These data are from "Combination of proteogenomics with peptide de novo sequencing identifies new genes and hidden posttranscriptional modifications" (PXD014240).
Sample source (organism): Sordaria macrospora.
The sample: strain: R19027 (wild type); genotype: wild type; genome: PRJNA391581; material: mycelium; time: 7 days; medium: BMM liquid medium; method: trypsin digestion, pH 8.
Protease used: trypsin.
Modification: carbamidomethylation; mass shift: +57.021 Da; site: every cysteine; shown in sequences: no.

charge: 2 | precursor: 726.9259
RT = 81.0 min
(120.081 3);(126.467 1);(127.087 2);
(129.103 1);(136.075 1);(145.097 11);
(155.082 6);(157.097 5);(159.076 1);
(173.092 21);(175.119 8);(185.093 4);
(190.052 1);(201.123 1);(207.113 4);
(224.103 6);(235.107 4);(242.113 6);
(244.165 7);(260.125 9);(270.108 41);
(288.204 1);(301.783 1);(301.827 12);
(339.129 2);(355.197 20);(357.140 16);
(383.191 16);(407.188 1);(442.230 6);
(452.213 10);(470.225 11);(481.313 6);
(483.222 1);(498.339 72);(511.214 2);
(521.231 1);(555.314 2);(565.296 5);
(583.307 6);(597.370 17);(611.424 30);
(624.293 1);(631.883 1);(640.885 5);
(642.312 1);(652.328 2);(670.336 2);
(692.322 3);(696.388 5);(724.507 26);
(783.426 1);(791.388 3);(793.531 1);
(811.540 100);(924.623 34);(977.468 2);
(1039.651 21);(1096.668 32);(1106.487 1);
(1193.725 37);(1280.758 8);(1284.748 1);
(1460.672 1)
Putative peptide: TASPGDISLIPILR
Confidence: 99%
Elemental formula: C65H113N17O20
Calculated mass: 1451.8348 Da
Matched intensity: 83%
Bond coverage: 11 of 13
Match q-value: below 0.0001
From protein: uracil phosphoribosyltransferase (SMACR_00078, A0A8S8ZHV5)
Location: 73-86
Species: Sordaria macrospora
Precursor neutral mass: 1451.837 Da
Specificity: one end was not made by the enzyme
Order not fixed by the main ion series: T1-A2, P11-I12
Interpreted peaks: 145.097 = a2; 155.082 = b2-H2O; 157.097 = int SP-CO; 159.076 = int AS; 173.092 = b2; 175.119 = y1; 185.093 = int SP; 201.123 = int IS; 242.113 = b3-H2O; 260.125 = b3; 270.108 = int PGD; 288.204 = y2; 357.140 = int SPGD; 383.191 = int PGDI; 470.225 = int PGDIS; 481.313 = y4-NH3; 498.339 = y4; 511.214 = b6-H2O; 583.307 = int PGDISL; 597.370 = y11++; 611.424 = y5; 624.293 = b7-H2O; 631.883 = y12-H2O++; 640.885 = y12++; 642.312 = b7; 724.507 = y6; 793.531 = y7-H2O; 811.540 = y7; 924.623 = y8; 1039.651 = y9; 1096.668 = y10; 1193.725 = y11; 1280.758 = y12